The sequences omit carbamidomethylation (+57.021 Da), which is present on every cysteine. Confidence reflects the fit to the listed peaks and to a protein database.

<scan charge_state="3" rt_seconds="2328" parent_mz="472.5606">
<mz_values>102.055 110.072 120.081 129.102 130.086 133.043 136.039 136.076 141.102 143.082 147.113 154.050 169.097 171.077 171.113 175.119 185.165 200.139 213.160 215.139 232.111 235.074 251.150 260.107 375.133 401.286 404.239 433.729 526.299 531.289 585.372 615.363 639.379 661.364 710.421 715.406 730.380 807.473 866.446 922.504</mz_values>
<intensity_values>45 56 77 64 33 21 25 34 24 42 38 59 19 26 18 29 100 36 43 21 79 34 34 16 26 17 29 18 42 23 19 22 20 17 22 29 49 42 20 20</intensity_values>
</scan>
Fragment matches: y1 +K = 147.113 | y4 +HLE = 526.299 | y5 +I = 639.379 | y6 +A = 710.421 | y7 +P = 807.473 | y7++ = 404.239 | y8 +D = 922.504 | b2 +SM[Oxidation] = 235.074 | y1-H2O = 129.102 | y1-NH3 = 130.086 | b2-CH4SO = 171.077 | CVD internal = 375.133 | PAIHLE internal = 661.364 | imm(E) = 102.055 | imm(H) = 110.072 | imm(C(cam)) = 133.043
Sequence: SM[Oxidation]CVDPAIHLEK
ID confidence: 0.99
Close rivals: n/a
Mods: oxidation on M2; Calculated mass: 1414.6585 Da; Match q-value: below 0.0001; Precursor neutral mass: 1414.660 Da; Residues the ladder does not order: S1-M2, C3-V4, H9-E11

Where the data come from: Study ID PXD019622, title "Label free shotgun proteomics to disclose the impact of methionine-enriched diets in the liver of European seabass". The sample comes from Dicentrarchus labrax. The sample: material: liver; time: 85 days of feeding. Protease for the digest: trypsin. Note that the instrument was Q Exactive.